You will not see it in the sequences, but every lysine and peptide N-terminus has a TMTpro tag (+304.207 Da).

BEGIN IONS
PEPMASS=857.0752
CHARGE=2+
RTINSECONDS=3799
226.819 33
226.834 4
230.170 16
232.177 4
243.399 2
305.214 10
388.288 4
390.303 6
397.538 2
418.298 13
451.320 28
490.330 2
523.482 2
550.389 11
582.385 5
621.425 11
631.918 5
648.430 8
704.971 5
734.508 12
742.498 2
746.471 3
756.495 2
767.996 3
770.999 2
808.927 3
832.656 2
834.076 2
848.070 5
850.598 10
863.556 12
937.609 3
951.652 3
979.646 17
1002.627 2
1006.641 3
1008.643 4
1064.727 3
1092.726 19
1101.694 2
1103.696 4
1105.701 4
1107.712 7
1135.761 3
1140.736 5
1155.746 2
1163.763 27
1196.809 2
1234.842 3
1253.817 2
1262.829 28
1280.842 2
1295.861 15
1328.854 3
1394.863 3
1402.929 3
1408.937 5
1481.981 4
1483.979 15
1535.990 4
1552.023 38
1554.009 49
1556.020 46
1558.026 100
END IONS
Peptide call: IKELAVK
Match confidence: high
Mods: only the fixed ones; Chemical formula: C61[13C]21H144N12[15N]6O19; Calculated mass: 1712.1382 Da; Mass error: -1.4 ppm; Share of listed intensity explained: 39%; Bonds covered: 6 of 6; Order not shown by the fragments: none
Peaks accounted for:
tag ion: 305.214
a1: 390.303
b1: 418.298
y1: 451.320
y2: 550.389
b5++: 582.385
y3: 621.425
b6++: 631.918
y6++: 648.430
y4: 734.508
int KELA: 746.471
precursor-H2O++: 848.070
b2: 850.598
y5: 863.556
a3: 951.652
b3: 979.646
a4: 1064.727
b4: 1092.726
a5: 1135.761
b5: 1163.763
a6: 1234.842
b6: 1262.829
y6: 1295.861

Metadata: Cleavage enzyme: trypsin. Source instrument: Orbitrap Fusion Lumos.